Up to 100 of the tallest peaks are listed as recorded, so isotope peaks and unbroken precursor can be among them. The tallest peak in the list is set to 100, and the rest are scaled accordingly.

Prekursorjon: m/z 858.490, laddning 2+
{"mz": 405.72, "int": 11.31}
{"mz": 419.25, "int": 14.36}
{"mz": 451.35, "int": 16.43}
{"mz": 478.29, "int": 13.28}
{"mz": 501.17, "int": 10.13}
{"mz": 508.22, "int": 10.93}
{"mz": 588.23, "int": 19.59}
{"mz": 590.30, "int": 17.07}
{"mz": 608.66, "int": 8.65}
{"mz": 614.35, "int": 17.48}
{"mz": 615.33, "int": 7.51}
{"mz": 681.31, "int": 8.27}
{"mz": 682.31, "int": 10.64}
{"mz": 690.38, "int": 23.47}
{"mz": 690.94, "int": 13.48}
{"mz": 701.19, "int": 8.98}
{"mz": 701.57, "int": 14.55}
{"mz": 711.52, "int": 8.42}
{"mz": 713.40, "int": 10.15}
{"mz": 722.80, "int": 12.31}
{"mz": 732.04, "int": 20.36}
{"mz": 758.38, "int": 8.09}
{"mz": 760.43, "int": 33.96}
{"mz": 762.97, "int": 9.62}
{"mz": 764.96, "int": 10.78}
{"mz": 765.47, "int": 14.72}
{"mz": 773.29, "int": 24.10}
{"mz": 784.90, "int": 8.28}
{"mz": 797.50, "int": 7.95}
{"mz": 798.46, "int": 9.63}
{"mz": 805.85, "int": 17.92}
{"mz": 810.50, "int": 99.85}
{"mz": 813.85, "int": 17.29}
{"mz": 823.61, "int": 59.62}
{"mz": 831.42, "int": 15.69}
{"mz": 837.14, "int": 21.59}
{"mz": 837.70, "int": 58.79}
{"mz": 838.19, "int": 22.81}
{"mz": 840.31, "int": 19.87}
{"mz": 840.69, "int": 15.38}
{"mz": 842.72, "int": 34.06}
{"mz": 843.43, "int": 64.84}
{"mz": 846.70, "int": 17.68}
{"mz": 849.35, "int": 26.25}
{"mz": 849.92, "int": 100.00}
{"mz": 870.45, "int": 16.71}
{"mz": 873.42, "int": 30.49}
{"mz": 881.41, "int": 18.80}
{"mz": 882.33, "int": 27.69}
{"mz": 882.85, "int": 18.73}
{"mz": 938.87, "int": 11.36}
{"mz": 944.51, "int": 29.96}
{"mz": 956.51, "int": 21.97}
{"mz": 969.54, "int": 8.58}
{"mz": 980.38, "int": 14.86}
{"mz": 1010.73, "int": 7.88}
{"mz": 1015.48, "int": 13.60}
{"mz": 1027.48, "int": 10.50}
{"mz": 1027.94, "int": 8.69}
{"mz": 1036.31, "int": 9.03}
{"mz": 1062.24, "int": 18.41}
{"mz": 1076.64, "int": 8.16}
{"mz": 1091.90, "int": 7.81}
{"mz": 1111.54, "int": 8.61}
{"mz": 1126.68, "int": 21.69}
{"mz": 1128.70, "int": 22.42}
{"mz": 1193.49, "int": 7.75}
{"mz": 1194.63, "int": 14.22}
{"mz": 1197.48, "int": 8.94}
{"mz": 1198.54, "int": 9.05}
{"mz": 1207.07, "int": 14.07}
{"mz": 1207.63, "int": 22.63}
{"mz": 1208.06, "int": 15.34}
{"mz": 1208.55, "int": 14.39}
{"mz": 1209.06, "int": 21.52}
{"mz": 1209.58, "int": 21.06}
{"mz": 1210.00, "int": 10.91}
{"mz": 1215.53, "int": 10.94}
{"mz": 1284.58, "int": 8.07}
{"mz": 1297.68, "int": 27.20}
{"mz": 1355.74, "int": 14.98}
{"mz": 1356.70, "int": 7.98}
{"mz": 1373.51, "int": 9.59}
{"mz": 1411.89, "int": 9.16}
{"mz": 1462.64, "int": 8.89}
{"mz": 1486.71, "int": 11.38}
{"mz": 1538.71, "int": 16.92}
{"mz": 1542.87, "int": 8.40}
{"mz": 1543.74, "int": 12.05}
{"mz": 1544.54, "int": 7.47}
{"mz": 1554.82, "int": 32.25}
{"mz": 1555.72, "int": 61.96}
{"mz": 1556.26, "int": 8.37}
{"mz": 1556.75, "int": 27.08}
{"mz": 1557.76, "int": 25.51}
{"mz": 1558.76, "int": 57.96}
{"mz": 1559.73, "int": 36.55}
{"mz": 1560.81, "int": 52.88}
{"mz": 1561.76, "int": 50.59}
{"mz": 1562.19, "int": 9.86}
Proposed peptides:
  (tmtpro)-NGNGLLAALSSAPAR [99%]
Modifications: a TMTpro tag on the N-terminus; Elemental formula: C67[13C]7H127N21[15N]2O23; Calculated monoisotopic mass: 1714.9651 Da; Explained intensity: 22%; Bond coverage: 8 of 14; Organism: Streptomyces formicae; Observed mass: 1714.965 Da
Annotation: 419.25 b1, 501.17 y5, 588.23 y6, 590.30 b3, 760.43 b5, 843.43 y9, 849.92 parent-H2O++, 873.42 b6, 944.51 b7, 956.51 y10, 1015.48 b8, 1126.68 y12, 1128.70 b9, 1297.68 y14, 1355.74 b12-H2O

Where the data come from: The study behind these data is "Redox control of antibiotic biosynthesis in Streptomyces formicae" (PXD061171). Organism(s): Streptomyces formicae. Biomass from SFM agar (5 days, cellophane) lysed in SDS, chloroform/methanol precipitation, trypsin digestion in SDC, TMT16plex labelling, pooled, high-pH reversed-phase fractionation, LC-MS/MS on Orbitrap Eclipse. Conditions of this sample: material: whole-cell biomass; medium: SFM agar; time: 5 days growth. Enzymatic digestion was performed using trypsin. Spectra were acquired by CID fragmentation; the instrument was Orbitrap Eclipse. Fragment tolerance: 0.5 m/z.